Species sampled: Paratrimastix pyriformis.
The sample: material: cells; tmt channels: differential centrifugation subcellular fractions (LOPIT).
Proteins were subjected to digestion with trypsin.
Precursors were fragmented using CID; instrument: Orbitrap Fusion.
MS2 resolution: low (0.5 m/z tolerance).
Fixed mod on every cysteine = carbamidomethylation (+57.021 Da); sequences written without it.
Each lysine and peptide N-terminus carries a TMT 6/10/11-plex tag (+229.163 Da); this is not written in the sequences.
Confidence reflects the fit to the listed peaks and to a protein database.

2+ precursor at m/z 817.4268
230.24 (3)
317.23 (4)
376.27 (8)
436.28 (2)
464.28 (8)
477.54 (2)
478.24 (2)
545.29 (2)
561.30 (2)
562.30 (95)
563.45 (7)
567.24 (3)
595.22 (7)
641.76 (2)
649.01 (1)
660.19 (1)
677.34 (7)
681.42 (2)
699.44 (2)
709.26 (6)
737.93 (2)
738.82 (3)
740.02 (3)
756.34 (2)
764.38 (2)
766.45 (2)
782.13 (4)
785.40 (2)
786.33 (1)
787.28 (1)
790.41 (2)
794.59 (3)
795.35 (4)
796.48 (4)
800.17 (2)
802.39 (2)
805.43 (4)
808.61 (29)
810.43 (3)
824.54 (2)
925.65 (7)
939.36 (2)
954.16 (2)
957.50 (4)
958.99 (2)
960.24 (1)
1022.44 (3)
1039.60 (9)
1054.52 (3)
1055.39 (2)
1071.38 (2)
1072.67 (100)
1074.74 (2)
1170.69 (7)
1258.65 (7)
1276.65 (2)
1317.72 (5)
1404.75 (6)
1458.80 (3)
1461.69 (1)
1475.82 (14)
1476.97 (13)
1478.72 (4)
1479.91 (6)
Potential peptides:
#1 SFMNTFDWK, secure
Modifications: only the fixed ones | Molecular formula: C71[13C]8H114N14[15N]2O19S | Precursor mass error: +0.9 ppm | Intensity explained: 72% | Cleavages seen: 8 of 8 | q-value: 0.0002 | Organism: Paratrimastix pyriformis | Observed mass: 1632.839 Da | Order not shown by the fragments: none
Assigned peaks:
230.24 (3) unassigned
317.23 (4) b1
376.27 (8) y1
436.28 (2) a2
464.28 (8) b2
477.54 (2) unassigned
478.24 (2) unassigned
545.29 (2) unassigned
561.30 (2) unassigned
562.30 (95) y2
563.45 (7) y2 iso1
567.24 (3) a3
595.22 (7) b3
641.76 (2) unassigned
649.01 (1) unassigned
660.19 (1) unassigned
677.34 (7) y3
681.42 (2) unassigned
699.44 (2) unassigned
709.26 (6) b4
737.93 (2) unassigned
738.82 (3) unassigned
740.02 (3) unassigned
756.34 (2) unassigned
764.38 (2) unassigned
766.45 (2) unassigned
782.13 (4) unassigned
785.40 (2) unassigned
786.33 (1) unassigned
787.28 (1) unassigned
790.41 (2) unassigned
794.59 (3) unassigned
795.35 (4) unassigned
796.48 (4) unassigned
800.17 (2) unassigned
802.39 (2) unassigned
805.43 (4) unassigned
808.61 (29) parent-H2O++
810.43 (3) b5
824.54 (2) unassigned
925.65 (7) y5
939.36 (2) unassigned
954.16 (2) unassigned
957.50 (4) b6
958.99 (2) unassigned
960.24 (1) unassigned
1022.44 (3) y6-NH3
1039.60 (9) y6
1054.52 (3) b7-H2O
1055.39 (2) unassigned
1071.38 (2) unassigned
1072.67 (100) b7
1074.74 (2) unassigned
1170.69 (7) y7
1258.65 (7) b8
1276.65 (2) unassigned
1317.72 (5) y8
1404.75 (6) unassigned
1458.80 (3) unassigned
1461.69 (1) unassigned
1475.82 (14) unassigned
1476.97 (13) unassigned
1478.72 (4) unassigned
1479.91 (6) unassigned